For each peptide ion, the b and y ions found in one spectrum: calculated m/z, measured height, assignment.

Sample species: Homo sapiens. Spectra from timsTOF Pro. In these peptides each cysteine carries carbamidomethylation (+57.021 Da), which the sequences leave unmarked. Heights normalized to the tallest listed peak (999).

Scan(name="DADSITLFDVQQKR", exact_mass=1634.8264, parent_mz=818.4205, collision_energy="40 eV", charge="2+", productMz=np.array([302.098, 389.130, 431.272, 603.262, 658.399, 716.346, 773.426, 920.495, 1033.579, 1134.627, 1247.711]), int=np.array([696, 455, 471, 449, 270, 51, 595, 539, 999, 275, 213]), annotation=["b3", "b4", "y3", "b6", "y5", "b7", "y6", "y7", "y8", "y9", "y10"])

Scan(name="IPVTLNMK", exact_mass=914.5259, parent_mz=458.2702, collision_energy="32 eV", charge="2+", productMz=np.array([278.153, 392.196, 411.260, 505.280, 606.328, 638.387, 705.396, 802.449]), int=np.array([677, 520, 405, 528, 999, 371, 669, 627]), annotation=["y2", "y3", "b4", "y4", "y5", "b6", "y6", "y7"])

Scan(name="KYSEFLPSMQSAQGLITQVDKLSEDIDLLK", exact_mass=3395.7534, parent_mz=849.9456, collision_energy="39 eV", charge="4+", productMz=np.array([328.158, 433.226, 488.308, 523.292, 601.392, 606.292, 655.309, 685.326, 694.388, 768.393, 777.867, 808.941, 845.461, 865.483, 890.951, 922.025, 932.494, 950.536, 952.477, 1014.565, 1045.578, 1050.083, 1083.518, 1093.599, 1157.629, 1211.577, 1298.609]), int=np.array([571, 999, 335, 602, 534, 664, 744, 602, 515, 807, 521, 577, 614, 484, 807, 589, 335, 565, 323, 881, 323, 496, 155, 614, 502, 149, 527]), annotation=["b5(2+)", "b7(2+)", "y4", "y9(2+)", "y5", "b10(2+)", "b5", "b12(2+)", "y12(2+)", "b6", "b14(2+)", "y14(2+)", "y7", "y15(2+)", "b16(2+)", "y16(2+)", "y8", "y17(2+)", "b8", "y18(2+)", "y9", "y19(2+)", "b9", "y20(2+)", "y21(2+)", "b10", "b11"])

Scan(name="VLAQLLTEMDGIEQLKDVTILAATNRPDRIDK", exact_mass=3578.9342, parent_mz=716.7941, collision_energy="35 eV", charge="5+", productMz=np.array([412.255, 525.340, 531.325, 628.839, 685.381, 741.923, 868.514, 963.542, 1013.549, 1233.687]), int=np.array([999, 574, 712, 979, 851, 633, 732, 960, 831, 603]), annotation=["b4", "b5", "y4", "y11(2+)", "y12(2+)", "y13(2+)", "b8", "y17(2+)", "y8", "y22(2+)"])

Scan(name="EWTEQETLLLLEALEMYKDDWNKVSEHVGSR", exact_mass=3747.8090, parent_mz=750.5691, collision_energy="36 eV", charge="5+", productMz=np.array([316.129, 435.725, 499.773, 546.219, 555.300, 556.794, 649.834, 674.278, 684.342, 764.861, 771.374, 803.321, 828.908, 870.443, 904.368, 910.440, 975.960, 998.538, 1017.452, 1040.481, 1097.023, 1112.581, 1130.536, 1132.542, 1197.063, 1253.605]), int=np.array([270, 513, 527, 192, 257, 596, 559, 302, 289, 999, 247, 46, 348, 330, 302, 403, 596, 220, 325, 280, 225, 202, 96, 339, 458, 316]), annotation=["b2", "y8(2+)", "y9(2+)", "b4", "y5", "y10(2+)", "y11(2+)", "b5", "y6", "y13(2+)", "y7", "b6", "y14(2+)", "y8", "b7", "y15(2+)", "y16(2+)", "y9", "b8", "y17(2+)", "y18(2+)", "y10", "b9", "y19(2+)", "y20(2+)", "y21(2+)"])

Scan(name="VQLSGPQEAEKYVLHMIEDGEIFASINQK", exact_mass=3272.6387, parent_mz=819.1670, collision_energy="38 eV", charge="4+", productMz=np.array([228.134, 341.218, 502.298, 589.330, 660.367, 807.436, 866.422, 920.520, 1054.030, 1106.584, 1177.570, 1182.599, 1218.117, 1221.611, 1234.112, 1463.738]), int=np.array([982, 999, 860, 483, 540, 655, 655, 74, 639, 516, 925, 90, 524, 483, 581, 442]), annotation=["b2", "b3", "y4", "y5", "y6", "y7", "y15(2+)", "y8", "y18(2+)", "y10", "b21(2+)", "y20(2+)", "y21(2+)", "y11", "b22(2+)", "y13"])

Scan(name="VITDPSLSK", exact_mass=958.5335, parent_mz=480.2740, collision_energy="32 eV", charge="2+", productMz=np.array([314.207, 347.229, 434.261, 531.314, 646.341, 747.388]), int=np.array([770, 504, 880, 999, 605, 788]), annotation=["b3", "y3", "y4", "y5", "y6", "y7"])

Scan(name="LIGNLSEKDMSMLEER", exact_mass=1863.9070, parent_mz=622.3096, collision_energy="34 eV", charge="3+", productMz=np.array([304.162, 433.204, 511.324, 546.288, 569.765, 677.329, 677.802, 734.345, 764.361, 791.366, 819.877, 855.493, 876.419, 895.401, 970.520, 1010.428, 1101.561, 1138.523, 1188.593, 1267.566]), int=np.array([402, 436, 655, 247, 350, 999, 333, 396, 373, 488, 557, 413, 637, 482, 270, 477, 184, 419, 316, 201]), annotation=["y2", "y3", "b5", "y4", "y9(2+)", "y5", "y11(2+)", "y12(2+)", "y6", "y13(2+)", "y14(2+)", "b8", "y15(2+)", "y7", "b9", "y8", "b10", "y9", "b11", "y10"])